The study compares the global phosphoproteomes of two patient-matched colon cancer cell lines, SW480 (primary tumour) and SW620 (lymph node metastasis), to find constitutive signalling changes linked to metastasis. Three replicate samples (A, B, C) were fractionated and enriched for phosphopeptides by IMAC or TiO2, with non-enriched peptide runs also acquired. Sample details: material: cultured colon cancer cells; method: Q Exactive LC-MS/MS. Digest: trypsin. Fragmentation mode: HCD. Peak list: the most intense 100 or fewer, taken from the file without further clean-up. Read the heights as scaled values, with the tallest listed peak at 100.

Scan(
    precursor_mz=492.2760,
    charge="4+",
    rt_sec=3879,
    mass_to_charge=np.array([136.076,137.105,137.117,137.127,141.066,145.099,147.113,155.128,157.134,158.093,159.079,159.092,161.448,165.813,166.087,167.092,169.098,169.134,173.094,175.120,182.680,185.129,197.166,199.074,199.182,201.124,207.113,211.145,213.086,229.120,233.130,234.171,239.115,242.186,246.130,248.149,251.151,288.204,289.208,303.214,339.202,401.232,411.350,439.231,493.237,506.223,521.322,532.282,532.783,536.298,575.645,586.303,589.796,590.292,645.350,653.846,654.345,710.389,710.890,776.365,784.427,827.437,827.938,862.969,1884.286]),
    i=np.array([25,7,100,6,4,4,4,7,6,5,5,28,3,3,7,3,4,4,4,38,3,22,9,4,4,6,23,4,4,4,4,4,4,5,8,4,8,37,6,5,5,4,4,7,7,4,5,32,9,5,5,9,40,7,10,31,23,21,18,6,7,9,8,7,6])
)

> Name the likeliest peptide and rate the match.
KLASFLKDFDREVEIR (secure, 99%)

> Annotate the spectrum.
589.80: y9^2, 175.12: y1, 288.20: y2, 532.28: y8^2, 653.85: y10^2, 654.35: y10^2 iso1, 710.39: y11^2, 710.89: y11^2 iso1, 645.35: y5, 532.78: y8^2 iso1, 827.44: y13^2, 827.94: y13^2 iso1, 862.97: y14^2, 590.29: y9^2 iso1, 784.43: y6-NH3, 289.21: y2 iso1, 158.09: y1-NH3, 575.65: y14^3, 242.19: b2, 401.23: y6^2, 506.22: int KDFD